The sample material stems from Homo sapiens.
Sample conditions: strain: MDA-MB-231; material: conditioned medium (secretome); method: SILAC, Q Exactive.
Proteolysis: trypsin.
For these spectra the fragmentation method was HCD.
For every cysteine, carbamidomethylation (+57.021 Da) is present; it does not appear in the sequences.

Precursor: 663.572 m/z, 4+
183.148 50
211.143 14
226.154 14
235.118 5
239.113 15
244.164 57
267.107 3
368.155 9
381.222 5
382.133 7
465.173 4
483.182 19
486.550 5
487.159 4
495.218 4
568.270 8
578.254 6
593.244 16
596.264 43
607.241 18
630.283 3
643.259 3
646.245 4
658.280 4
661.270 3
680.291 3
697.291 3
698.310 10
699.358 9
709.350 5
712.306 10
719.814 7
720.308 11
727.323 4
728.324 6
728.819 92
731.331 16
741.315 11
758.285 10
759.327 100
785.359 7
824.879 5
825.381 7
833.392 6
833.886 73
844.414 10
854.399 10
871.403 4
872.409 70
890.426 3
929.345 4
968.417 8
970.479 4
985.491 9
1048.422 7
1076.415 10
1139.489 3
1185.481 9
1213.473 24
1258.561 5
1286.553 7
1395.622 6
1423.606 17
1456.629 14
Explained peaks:
mz,ion
244.164,y2
381.222,y3
699.358,y6
970.479,y8
680.291,y11²⁺
1456.629,y12
728.819,y12²⁺
785.359,y13²⁺
833.886,y14²⁺
890.426,y15²⁺
239.113,b2
368.155,b3
483.182,b4
596.264,b5
759.327,b6
872.409,b7
985.491,b8
226.154,y2-H2O
719.814,y12-H2O²⁺
720.308,y12-NH3²⁺
824.879,y14-H2O²⁺
825.381,y14-NH3²⁺
465.173,b4-H2O
578.254,b5-H2O
741.315,b6-H2O
854.399,b7-H2O
568.270,a5
731.331,a6
844.414,a7
183.148,int(IP-CO)
211.143,int(IP)
235.118,int(HP)
267.107,int(HE)
382.133,int(HED)
487.159,int(PNCD)
495.218,int(HEDL)
643.259,int(PNCDR)
697.291,int(PIPNCD)
758.285,int(PNCDRN[Deamidated])
Sequence: THEDLYIIPIPNCDRN[Deamidated]GNFHPK, 95%
Theoretical neutral mass: 2650.2598 Da; Cleavages seen: 14 of 21; Species: Homo sapiens; Order not fixed by the main ion series: T1-H2, N12-D14, R15-N16, G17-F19, P21-K22